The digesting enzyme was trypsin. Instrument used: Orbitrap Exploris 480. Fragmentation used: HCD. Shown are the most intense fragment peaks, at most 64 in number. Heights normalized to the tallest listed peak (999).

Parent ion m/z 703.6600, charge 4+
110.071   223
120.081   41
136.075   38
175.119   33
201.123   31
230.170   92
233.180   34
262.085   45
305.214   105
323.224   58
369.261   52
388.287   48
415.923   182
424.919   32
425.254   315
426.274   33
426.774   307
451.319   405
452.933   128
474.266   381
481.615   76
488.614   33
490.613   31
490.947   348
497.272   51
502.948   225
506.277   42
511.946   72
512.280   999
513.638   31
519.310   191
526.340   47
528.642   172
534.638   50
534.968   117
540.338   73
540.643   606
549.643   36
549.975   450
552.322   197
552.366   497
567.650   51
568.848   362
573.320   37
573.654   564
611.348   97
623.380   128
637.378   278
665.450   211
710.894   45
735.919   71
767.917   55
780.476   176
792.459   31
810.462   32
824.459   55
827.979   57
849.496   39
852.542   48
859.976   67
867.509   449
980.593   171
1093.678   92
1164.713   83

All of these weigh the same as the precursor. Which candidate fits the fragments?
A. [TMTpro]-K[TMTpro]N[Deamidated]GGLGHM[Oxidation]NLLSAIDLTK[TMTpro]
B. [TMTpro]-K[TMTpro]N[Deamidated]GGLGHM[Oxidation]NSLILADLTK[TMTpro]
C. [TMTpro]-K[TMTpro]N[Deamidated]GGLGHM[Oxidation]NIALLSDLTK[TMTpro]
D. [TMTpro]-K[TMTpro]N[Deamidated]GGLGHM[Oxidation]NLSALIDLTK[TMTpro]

Answer C: [TMTpro]-K[TMTpro]N[Deamidated]GGLGHM[Oxidation]NIALLSDLTK[TMTpro].

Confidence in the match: 0.99
Identified fragments: 451.319 [y1]; 552.366 [y2]; 665.450 [y3]; 780.476 [y4]; 867.509 [y5]; 980.593 [y6]; 1093.678 [y7]; 1164.713 [y8]; 369.261 [b1^2+]; 852.542 [b2]; 426.774 [b2^2+]; 540.338 [b5^2+]; 568.848 [b6^2+]; 637.378 [b7^2+]; 425.254 [b7^3+]; 710.894 [b8^2+]; 474.266 [b8^3+]; 767.917 [b9^2+]; 512.280 [b9^3+]; 824.459 [b10^2+]; 549.975 [b10^3+]; 859.976 [b11^2+]; 573.654 [b11^3+]; 611.348 [b12^3+]; 849.496 [y5-H2O]; 201.123 [internal-LS]; 262.085 [internal-M[Oxidation]N]; 110.071 [imm. H]; 305.214 [intact tag]